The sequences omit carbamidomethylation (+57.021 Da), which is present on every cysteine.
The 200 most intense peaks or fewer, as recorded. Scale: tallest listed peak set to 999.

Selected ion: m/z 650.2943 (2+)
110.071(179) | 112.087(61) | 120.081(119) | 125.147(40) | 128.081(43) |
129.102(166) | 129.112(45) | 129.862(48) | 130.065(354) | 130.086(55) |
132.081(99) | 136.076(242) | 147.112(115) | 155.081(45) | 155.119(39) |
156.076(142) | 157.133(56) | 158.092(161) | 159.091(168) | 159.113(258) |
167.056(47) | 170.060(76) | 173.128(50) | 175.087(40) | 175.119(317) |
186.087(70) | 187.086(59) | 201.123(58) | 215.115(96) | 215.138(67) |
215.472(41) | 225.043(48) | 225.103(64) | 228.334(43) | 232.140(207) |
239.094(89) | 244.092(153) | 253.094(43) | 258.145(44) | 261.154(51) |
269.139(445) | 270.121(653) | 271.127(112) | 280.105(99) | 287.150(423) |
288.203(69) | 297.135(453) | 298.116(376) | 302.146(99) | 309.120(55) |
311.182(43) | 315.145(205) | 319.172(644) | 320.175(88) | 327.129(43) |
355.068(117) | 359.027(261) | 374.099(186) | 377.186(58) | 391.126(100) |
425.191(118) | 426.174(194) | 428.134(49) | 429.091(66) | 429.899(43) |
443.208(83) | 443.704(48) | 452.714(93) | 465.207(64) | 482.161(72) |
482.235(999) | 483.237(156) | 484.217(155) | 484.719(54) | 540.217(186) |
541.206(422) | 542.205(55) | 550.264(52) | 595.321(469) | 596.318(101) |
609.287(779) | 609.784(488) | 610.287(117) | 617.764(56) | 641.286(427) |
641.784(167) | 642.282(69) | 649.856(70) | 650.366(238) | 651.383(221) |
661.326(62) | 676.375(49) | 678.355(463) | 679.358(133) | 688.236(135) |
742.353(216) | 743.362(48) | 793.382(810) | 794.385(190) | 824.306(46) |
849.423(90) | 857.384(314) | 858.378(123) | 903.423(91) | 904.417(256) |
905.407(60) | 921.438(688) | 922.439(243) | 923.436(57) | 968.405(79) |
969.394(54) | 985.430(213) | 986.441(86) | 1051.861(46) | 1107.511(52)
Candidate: QWQDM(+15.99)IYSGR [high, 99%]
Formula: C56H82N16O18S
Explained intensity: 58%
Bond coverage: 8 of 9
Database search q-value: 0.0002
Neutral mass: 1298.574 Da
Order taken from the database: Q1-W2
What each peak is: 112.087 immonium R-NH3; 129.112 immonium R; 136.076 immonium Y; 158.092 y(1)-NH3; 159.091 immonium W; 175.119 y(1); 215.115 y(2)-NH3; 232.140 y(2); 244.092 internal QD; 287.150 a(2); 297.135 b(2)-H2O; 298.116 b(2)-NH3; 302.146 y(3)-NH3; 315.145 b(2); 319.172 y(3); 320.175 y(3) isotope; 391.126 internal QDM(+15.99); 425.191 b(3)-H2O; 426.174 b(3)-NH3; 443.208 b(3); 465.207 y(4)-NH3; 482.235 y(4); 483.237 y(4) isotope; 484.217 y(8)-H2O^2; 484.719 y(8)-H2O^2 isotope; 540.217 b(4)-H2O; 541.206 b(4)-NH3; 542.205 b(4)-NH3 isotope; 595.321 y(5); 596.318 y(5) isotope; 641.286 prec-H2O^2; 641.784 prec-H2O^2 isotope; 642.282 prec-H2O^2 2nd isotope; 678.355 y(6)-CH4SO; 679.358 y(6)-CH4SO isotope; 688.236 b(5)-NH3; 742.353 y(6); 743.362 y(6) isotope; 793.382 y(7)-CH4SO; 794.385 y(7)-CH4SO isotope; 857.384 y(7); 921.438 y(8)-CH4SO; 922.439 y(8)-CH4SO isotope; 923.436 y(8)-CH4SO 2nd isotope; 968.405 y(8)-NH3; 985.430 y(8); 986.441 y(8) isotope

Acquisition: Digest: trypsin. Data were collected with HCD fragmentation on Q Exactive.